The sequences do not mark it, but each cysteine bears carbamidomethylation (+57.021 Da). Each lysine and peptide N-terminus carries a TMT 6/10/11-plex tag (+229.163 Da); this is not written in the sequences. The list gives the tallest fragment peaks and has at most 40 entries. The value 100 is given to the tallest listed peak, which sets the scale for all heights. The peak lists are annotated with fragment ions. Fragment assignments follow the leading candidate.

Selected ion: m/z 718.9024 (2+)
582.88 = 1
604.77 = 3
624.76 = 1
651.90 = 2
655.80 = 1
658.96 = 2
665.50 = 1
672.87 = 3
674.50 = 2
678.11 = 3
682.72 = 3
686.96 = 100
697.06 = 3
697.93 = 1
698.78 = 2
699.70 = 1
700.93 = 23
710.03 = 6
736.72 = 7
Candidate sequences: no peptide assigned

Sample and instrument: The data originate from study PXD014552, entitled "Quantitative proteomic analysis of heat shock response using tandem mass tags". Taxon: Saccharomyces cerevisiae. Sample details: run type: fraction series; method: TMT 2-plex, multinotch SPS-MS3, Orbitrap Fusion; fraction: super-fraction 8. MS2 resolution: low (0.5 m/z tolerance).